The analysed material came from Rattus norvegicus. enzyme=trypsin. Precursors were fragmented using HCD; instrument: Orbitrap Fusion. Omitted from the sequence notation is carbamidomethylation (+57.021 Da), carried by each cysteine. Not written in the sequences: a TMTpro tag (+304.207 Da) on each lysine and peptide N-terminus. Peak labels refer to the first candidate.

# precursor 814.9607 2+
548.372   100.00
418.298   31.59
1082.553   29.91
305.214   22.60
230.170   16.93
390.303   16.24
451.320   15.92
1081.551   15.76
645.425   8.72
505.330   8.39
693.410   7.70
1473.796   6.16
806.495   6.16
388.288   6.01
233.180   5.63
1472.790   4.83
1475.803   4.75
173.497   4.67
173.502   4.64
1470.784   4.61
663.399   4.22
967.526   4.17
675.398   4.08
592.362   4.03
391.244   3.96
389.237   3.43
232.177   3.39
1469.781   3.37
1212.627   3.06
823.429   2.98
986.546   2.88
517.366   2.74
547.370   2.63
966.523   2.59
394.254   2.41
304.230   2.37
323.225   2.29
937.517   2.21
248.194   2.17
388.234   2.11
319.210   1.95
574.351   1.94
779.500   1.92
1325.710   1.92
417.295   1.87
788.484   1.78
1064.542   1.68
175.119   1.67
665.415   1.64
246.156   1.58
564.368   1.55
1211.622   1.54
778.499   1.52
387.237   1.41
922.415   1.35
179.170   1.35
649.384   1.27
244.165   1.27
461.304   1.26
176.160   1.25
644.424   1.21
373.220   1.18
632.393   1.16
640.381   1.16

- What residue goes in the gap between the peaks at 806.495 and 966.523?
  Delta = 160.028; match: cysteine (C) with carbamidomethylation (residue mass 160.031).

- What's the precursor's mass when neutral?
  Take the m/z, subtract 1.00728, multiply what remains by 2, and you get 1627.907 Da.

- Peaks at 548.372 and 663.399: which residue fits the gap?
  Spacing 115.027 -> aspartate (D), residue mass 115.027.

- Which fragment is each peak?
  451.320 [y1 +K], 548.372 [y2 +P], 663.399 [y3 +D], 823.429 [y4 +C], 1211.622 [y8], 418.298 [b1 +I], 505.330 [b2 +S], 592.362 [b3 +S], 693.410 [b4 +T], 806.495 [b5 +L], 966.523 [b6 +C], 1081.551 [b7 +D], 574.351 [b3-18], 675.398 [b4-18], 788.484 [b5-18], 390.303 [a1], 564.368 [a3], 665.415 [a4], 778.499 [a5], 305.214 [whole tag]

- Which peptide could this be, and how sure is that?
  {"ISSTLCDPK": 0.99}

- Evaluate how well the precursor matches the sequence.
  -2.0 ppm, based on a calculated m/z of 814.9623.

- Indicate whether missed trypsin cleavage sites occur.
  None present.

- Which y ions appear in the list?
  y1, y2, y3, y4 and y8.